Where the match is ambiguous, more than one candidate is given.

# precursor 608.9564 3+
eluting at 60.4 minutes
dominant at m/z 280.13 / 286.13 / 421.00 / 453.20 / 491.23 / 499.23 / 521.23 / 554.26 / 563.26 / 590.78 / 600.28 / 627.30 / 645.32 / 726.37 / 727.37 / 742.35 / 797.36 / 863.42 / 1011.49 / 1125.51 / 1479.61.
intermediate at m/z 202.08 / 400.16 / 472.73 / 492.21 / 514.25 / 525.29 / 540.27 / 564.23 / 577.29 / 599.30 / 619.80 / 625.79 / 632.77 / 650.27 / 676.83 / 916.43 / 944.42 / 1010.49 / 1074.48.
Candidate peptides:
* QNVMNLDFHVSETYK - 0.99
Modified residues: none
Monoisotopic mass: 1823.8512 Da
Cleavages seen: 9 of 14
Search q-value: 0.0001
Order not fixed by the main ion series: Q1-V3, E12-K15
Marked peaks:
400.16	DFH internal
499.23	DFHV internal
540.27	y(4)
554.26	y(9)-H2O²⁺
563.26	y(9)²⁺
590.78	b(10)-H2O²⁺
619.80	y(10)²⁺
627.30	y(5)
676.83	y(11)²⁺
726.37	y(6)
742.35	y(12)²⁺
797.36	b(7)-H2O
863.42	y(7)
944.42	b(8)-H2O
1010.49	y(8)
1125.51	y(9)

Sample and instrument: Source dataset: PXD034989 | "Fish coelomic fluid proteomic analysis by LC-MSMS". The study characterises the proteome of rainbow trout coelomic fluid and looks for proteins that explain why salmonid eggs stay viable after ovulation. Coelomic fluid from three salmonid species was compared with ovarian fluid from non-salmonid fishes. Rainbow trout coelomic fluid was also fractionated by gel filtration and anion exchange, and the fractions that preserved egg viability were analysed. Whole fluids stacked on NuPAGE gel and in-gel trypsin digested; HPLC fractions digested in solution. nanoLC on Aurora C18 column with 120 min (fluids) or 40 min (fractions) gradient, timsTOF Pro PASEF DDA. Digest: trypsin. Spectra from timsTOF Pro.